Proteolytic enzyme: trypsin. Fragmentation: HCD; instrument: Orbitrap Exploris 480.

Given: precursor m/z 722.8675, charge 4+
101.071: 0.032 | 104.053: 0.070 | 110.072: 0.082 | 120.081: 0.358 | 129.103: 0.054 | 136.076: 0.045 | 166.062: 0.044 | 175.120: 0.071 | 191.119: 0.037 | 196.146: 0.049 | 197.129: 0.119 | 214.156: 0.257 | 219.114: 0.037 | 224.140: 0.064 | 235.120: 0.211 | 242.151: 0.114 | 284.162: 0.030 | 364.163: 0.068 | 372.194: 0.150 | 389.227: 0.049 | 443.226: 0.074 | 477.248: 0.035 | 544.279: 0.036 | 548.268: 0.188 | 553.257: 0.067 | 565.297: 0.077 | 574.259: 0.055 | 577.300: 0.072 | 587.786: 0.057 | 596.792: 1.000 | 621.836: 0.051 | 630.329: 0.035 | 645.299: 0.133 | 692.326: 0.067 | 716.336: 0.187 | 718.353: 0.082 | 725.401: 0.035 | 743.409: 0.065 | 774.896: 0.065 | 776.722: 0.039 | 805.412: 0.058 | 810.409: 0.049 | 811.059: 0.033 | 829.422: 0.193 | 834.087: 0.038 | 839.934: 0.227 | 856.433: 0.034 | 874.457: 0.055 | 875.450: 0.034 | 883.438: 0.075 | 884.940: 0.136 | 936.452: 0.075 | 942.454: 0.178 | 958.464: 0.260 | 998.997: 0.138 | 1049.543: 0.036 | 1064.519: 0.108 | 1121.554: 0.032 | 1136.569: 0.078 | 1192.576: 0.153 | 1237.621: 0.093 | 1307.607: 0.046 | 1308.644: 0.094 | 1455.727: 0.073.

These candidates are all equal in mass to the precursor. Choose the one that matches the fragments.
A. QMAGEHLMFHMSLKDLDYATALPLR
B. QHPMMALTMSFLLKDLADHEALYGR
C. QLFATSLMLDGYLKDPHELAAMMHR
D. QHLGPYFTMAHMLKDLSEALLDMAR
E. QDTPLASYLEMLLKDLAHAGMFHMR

It's C: QLFATSLMLDGYLKDPHELAAMMHR.

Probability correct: 0.99
Peak annotations:
  101.071 a1
  104.053 M immonium
  110.072 H immonium
  120.081 F immonium
  136.076 Y immonium
  175.120 y1
  191.119 FA-CO internal
  214.156 a2
  219.114 FA internal
  224.140 b2-H2O
  235.120 PH internal
  242.151 b2
  364.163 PHE internal
  372.194 b3-NH3
  389.227 b3
  443.226 y3
  477.248 PHEL internal
  544.279 b5-NH3
  548.268 y9²⁺
  574.259 y4
  587.786 y10-H2O²⁺
  596.792 y10²⁺
  630.329 b6-H2O
  645.299 y5
  716.336 y6
  718.353 y12²⁺
  743.409 b7-H2O
  774.896 y13²⁺
  776.722 y20³⁺
  810.409 y21³⁺
  829.422 y7
  834.087 y22³⁺
  839.934 b15-H2O²⁺
  856.433 y14²⁺
  874.457 b8-H2O
  875.450 b8-NH3
  884.940 y15²⁺
  942.454 y16²⁺
  958.464 y8
  998.997 y17²⁺
  1064.519 y18²⁺
  1192.576 y10
  1307.607 y11